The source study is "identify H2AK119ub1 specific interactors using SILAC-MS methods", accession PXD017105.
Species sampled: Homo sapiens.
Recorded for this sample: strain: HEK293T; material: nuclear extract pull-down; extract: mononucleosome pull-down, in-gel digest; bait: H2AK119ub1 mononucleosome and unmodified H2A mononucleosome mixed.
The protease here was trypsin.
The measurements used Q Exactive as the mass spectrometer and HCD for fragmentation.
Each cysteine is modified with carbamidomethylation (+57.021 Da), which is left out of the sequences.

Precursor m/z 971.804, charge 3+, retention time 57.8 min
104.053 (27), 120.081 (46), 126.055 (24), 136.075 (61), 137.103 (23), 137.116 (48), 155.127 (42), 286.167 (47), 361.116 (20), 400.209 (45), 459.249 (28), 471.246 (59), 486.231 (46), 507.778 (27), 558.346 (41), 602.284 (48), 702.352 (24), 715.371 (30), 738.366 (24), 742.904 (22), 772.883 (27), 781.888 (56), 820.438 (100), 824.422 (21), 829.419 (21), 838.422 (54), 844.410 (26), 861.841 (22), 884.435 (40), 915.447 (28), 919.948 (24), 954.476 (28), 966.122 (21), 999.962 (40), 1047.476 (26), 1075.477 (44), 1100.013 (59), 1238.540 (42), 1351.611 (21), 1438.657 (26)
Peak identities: 820.438 = b7, 136.075 = Y immonium, 471.246 = y4, 1100.013 = b19^2, 781.888 = b14^2, 838.422 = b15^2, 602.284 = y5, 137.116 = y1-H2O, 286.167 = y2, 486.231 = b4, 120.081 = F immonium, 400.209 = y3, 1075.477 = y9, 1238.540 = y10, 155.127 = y1, 999.962 = b17^2, 884.435 = y23^3, 715.371 = y6, 915.447 = y8, 459.249 = b8^2, 507.778 = b9^2, 772.883 = b14-H2O^2, 104.053 = M immonium, 1438.657 = y12, 1047.476 = y18^2, 844.410 = y7, 919.948 = b16^2, 738.366 = b13^2, 1351.611 = y11, 829.419 = b15-H2O^2, 966.122 = precursor-NH3^3, 361.116 = int CAE
Assignment: FDGR(+10)PTK(+8)PPPNSYSLYCAELMANMK(+8) (99%)
Bonds covered: 17 of 24
Measured neutral mass: 2912.390 Da
Order taken from the database: F1-D2, G3-R4, P5-K7, P10-Y13